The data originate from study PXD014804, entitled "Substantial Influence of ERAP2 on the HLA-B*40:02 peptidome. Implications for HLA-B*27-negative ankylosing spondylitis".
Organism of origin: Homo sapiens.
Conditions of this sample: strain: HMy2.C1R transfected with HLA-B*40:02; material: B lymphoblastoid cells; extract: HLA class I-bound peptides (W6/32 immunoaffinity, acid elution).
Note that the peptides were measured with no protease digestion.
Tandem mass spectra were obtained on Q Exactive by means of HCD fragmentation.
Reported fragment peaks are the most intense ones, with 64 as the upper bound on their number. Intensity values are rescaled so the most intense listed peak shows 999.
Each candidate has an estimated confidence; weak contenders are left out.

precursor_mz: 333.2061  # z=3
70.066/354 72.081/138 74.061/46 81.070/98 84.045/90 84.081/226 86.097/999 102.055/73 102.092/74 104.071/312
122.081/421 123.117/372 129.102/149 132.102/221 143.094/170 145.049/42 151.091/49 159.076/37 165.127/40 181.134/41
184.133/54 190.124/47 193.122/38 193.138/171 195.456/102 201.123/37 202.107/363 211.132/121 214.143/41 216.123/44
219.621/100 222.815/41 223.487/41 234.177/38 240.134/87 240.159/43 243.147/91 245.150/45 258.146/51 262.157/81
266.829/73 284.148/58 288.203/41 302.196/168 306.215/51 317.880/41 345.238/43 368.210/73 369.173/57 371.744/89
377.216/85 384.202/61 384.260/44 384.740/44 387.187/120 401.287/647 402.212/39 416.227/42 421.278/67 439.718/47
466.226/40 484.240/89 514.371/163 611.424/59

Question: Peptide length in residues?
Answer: It contains 8 residues.

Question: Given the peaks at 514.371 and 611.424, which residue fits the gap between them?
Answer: Measured gap 97.053 versus residue mass 97.053: a match to proline (P).

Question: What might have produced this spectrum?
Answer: KEEPIRLL (confidence 0.99)

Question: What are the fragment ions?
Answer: 70.066 -> imm P | 84.045 -> imm E-H2O | 84.081 -> imm K-NH3 | 86.097 -> imm L/I | 102.055 -> imm E | 132.102 -> y1+ | 240.134 -> b2-H2O+ | 258.146 -> b2+ | 306.215 -> y5++ | 368.210 -> b6-H2O++ | 369.173 -> b3-H2O+ | 377.216 -> b6++ | 384.260 -> y3-NH3+ | 387.187 -> b3+ | 401.287 -> y3+ | 466.226 -> b4-H2O+ | 484.240 -> b4+ | 514.371 -> y4+ | 611.424 -> y5+

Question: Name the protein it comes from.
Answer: Telomerase-binding protein EST1A (SMG6, Q86US8), residues 1376 to 1383.

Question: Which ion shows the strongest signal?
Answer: The ion observed at m/z 86.097 is imm L/I. It represents the immonium ion of leucine or isoleucine.

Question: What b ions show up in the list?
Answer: b2, b3, b4 and b6.

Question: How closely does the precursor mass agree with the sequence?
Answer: The calculated m/z equals 333.2062; accordingly, the error equals -0.3 ppm.